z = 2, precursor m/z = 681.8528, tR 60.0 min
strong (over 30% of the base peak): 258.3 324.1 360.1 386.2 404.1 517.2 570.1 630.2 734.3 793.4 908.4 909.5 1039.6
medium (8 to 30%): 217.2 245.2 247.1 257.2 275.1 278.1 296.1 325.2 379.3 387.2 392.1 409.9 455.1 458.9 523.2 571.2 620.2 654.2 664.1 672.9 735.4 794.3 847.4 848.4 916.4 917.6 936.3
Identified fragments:
y2 +QK	275.1
y3 +E	404.1
y4 +I	517.2
y5 +I	630.2
y6 +Y	793.4
y7 +D	908.4
y8 +M	1039.6
b3 +(pyro)-QVL	324.1
b4 +M	455.1
b5 +D	570.1
y2-18	257.2
a3	296.1
precursor-18^2+	672.9
b5 isotope	571.2
y6 isotope	794.3
y7 isotope	909.5
Best match: (pyro)-QVLMDYIIEQK
Posterior probability: 0.99
Also possible: -
Mods: cyclisation to pyroglutamate on the N-terminus
Calculated mass: 1361.6901 Da
Error: +0.7 ppm
Backbone bonds with an ion: 7 of 10
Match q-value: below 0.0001
Taxon: Bacillus subtilis
Order not fixed by the main ion series: Q1-L3, Q10-K11

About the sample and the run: Organism(s): Bacillus subtilis subsp. subtilis NCIB 3610 = ATCC 6051 = DSM 10. Recorded for this sample: strain: NCIB 3610; material: pellicle biofilm cells; time: 28 h. Digested with trypsin. Fragmented using HCD. Fragments were measured at unit resolution, so match them within 0.5 m/z.